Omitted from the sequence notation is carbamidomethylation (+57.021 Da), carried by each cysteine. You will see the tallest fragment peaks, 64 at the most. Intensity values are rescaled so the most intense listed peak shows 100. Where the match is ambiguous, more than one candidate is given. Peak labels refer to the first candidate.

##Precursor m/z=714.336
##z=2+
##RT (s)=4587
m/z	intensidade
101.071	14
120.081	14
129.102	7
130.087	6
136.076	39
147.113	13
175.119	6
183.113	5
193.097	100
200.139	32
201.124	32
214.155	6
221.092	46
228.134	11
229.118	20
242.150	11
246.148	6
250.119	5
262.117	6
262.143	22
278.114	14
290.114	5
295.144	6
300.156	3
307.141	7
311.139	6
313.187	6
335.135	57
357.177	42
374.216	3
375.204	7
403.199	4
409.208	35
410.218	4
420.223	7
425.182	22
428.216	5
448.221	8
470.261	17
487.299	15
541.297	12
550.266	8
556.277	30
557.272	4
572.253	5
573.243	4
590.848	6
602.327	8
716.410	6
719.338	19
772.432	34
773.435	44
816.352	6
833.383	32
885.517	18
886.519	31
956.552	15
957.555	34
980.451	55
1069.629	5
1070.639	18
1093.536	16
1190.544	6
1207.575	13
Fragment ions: 147.11 y(1) +K, 262.14 y(2) +D, 409.21 y(3) +F, 556.28 y(4) +F, 719.34 y(5) +Y, 833.38 y(6) +N, 980.45 y(7) +F, 1093.54 y(8) +L, 1207.58 y(9) +N, 221.09 b(2) +GY, 335.14 b(3) +N, 448.22 b(4) +L, 129.10 y(1)-H2O, 130.09 y(1)-NH3, 816.35 y(6)-NH3, 1190.54 y(9)-NH3, 193.10 a(2), 307.14 a(3), 420.22 a(4), 200.14 internal NL-CO, 228.13 internal NL, 250.12 internal YN-CO, 262.12 internal FN, 278.11 internal YN, 295.14 internal FF, 311.14 internal YF, 375.20 internal NLF, 425.18 internal FNY, 572.25 internal FNYF, 120.08 Imm-F, 136.08 Imm-Y
Shortlist:
  GYNLFNYFFDK 99%
Monoisotopic mass: 1426.6558 Da
Matched intensity: 59%
Cleavages seen: 9 of 10
Organism: Psylliodes chrysocephalus
Neutral mass: 1426.657 Da
Order not fixed by the main ion series: G1-Y2
Looks chimeric with: DIQLALGLDLQAR, 2+, precursor 713.41. Ions: 175.12 y(1), 229.12 b(2), 357.18 b(3), 374.22 y(3), 470.26 b(4), 487.30 y(4), 541.30 b(5), 602.33 y(5), 772.43 y(7), 885.52 y(8), 956.55 y(9), 1069.63 y(10)

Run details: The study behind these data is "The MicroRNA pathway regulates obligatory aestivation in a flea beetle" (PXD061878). The sample was taken from Psylliodes chrysocephalus. Sample conditions: material: whole body, adult females (pool of 4). Proteins were cut into peptides with trypsin. How were the spectra acquired? On Q Exactive, using HCD.